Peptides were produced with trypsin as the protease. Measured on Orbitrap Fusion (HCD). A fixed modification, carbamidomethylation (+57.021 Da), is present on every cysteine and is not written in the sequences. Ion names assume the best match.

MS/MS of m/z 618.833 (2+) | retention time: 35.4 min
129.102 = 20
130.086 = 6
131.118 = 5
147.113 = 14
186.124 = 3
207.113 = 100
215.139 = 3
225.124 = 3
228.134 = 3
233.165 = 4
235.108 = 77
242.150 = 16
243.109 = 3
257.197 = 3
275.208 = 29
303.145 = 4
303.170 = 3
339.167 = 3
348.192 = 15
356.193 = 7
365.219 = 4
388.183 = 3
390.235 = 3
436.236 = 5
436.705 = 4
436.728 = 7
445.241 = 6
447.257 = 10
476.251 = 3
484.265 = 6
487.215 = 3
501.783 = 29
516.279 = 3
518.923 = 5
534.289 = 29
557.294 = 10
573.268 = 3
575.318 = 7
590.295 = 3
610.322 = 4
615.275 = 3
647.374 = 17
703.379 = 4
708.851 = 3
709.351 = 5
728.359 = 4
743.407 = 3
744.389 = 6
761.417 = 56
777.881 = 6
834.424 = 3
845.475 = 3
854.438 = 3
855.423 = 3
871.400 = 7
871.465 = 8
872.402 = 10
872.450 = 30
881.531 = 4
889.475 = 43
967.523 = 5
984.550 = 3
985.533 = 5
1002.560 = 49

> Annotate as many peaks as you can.
y1-H2O+ 129.102
y1-NH3+ 130.086
y1+ 147.113
a2+ 207.113
int(NL) 228.134
b2+ 235.108
int(LQ) 242.150
int(QN) 243.109
y2-H2O+ 257.197
y2+ 275.208
b3+ 348.192
int(LQN) 356.193
int(SGDK) 388.183
y3+ 390.235
y8-H2O++ 436.236
y8-NH3++ 436.728
y8++ 445.241
y4+ 447.257
b4+ 476.251
y9++ 501.783
y5-H2O+ 516.279
y5+ 534.289
b5-NH3+ 573.268
y10++ 575.318
b5+ 590.295
precursor-NH3++ 610.322
y6+ 647.374
b6+ 703.379
y7-H2O+ 743.407
y7-NH3+ 744.389
y7+ 761.417
y8-H2O+ 871.465
y8-NH3+ 872.450
y8+ 889.475
y9-H2O+ 984.550
y9-NH3+ 985.533
y9+ 1002.560

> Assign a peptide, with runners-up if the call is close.
SFLQNLSGDKK
Confidence: high

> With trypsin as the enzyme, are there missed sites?
Uncut after K10; total 1.

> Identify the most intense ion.
The ion a2+ gives the peak at m/z 207.113; it corresponds to the first 2 residues (SF), charge 1+, minus CO.

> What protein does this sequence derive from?
Chaperone protein HtpG (htpG, A0AA86AMI3, Sulfurospirillum multivorans), residues 101 to 111.